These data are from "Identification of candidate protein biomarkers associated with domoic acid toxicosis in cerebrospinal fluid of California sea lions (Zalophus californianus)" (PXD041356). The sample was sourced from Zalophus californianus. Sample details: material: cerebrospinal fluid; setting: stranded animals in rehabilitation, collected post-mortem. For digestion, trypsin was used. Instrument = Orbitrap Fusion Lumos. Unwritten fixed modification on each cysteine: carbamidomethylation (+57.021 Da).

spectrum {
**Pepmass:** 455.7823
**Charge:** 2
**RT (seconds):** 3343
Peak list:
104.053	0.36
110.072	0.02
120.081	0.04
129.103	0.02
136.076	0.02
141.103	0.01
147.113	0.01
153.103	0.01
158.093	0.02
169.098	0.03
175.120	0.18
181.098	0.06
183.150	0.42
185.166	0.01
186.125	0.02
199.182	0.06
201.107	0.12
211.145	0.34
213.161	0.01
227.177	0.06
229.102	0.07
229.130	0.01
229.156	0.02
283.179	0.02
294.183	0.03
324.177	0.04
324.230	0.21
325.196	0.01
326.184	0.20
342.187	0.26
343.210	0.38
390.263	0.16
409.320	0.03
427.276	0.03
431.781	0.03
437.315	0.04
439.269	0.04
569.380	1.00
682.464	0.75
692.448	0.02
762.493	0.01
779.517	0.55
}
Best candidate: MPLLLPAR
Confidence in the match: firm
Competing matches: none close
Formula: C42H75N11O9S
Calculated mass: 909.5470 Da
Precursor error: +3.3 ppm
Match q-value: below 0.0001
Protein match: Glial fibrillary acidic protein (LOC113907962, A0A6J2AXR3)
Position in protein: 44-51
Species: Zalophus californianus
Neutral mass: 909.550 Da
Order not shown by the fragments: P6-A7
Peak assignments: 569.380: y5, 682.464: y6, 779.517: y7, 183.150: internal-PL-CO, 343.210: y3, 104.053: imm M, 211.145: internal-PL, 342.187: b3, 324.230: internal-PLL, 326.184: y3-NH3, 175.120: y1, 390.263: y7++, 201.107: a2, 229.102: b2, 199.182: internal-LL-CO, 227.177: internal-LL, 439.269: y4-NH3, 324.177: b3-H2O, 437.315: internal-PLLL, 169.098: internal-PA, 158.093: y1-NH3, 762.493: y7-NH3, 141.103: internal-PA-CO, 229.130: y2-NH3